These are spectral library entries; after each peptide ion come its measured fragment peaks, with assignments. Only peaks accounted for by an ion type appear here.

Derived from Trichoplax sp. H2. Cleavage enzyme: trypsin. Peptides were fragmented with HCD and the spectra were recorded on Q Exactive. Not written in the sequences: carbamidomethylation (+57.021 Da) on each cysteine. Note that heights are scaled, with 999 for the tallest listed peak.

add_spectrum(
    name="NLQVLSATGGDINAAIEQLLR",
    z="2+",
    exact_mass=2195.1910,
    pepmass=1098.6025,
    peak_list=[(175.118, 330, "y_1"), (200.138, 340, "a_2"), (228.133, 385, "b_2"), (242.149, 98, "int. LQ"), (288.201, 148, "y_2"), (331.122, 85, "int. TGGD"), (338.180, 78, "b_3-H2O"), (339.163, 111, "b_3-NH3"), (341.217, 206, "int. LQV"), (356.191, 999, "b_3"), (401.284, 82, "y_3"), (427.264, 79, "a_4"), (438.233, 98, "b_4-NH3"), (455.258, 690, "b_4"), (529.345, 164, "y_4"), (551.317, 141, "b_5-NH3"), (568.341, 165, "b_5"), (655.372, 71, "b_6"), (771.471, 131, "y_6"), (842.507, 130, "y_7"), (913.542, 118, "y_8"), (1027.585, 281, "y_9"), (1140.669, 225, "y_10"), (1255.689, 120, "y_11"), (1312.713, 329, "y_12"), (1369.736, 830, "y_13"), (1470.783, 765, "y_14"), (1541.823, 409, "y_15"), (1610.850, 89, "y_16-H2O"), (1628.854, 599, "y_16"), (1741.934, 376, "y_17"), (1841.003, 122, "y_18")]
)
Conf.: 99%

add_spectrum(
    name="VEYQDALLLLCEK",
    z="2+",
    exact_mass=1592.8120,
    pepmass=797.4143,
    peak_list=[(129.102, 231, "y_1-H2O"), (136.075, 999, "imm(Y)"), (147.112, 246, "y_1"), (201.124, 651, "a_2"), (229.117, 668, "b_2"), (292.129, 214, "int. YQ"), (436.184, 229, "y_3"), (549.264, 275, "y_4"), (662.358, 256, "y_5"), (775.446, 210, "y_6"), (1074.575, 222, "y_9"), (1202.662, 174, "y_10")]
)
Conf.: 99%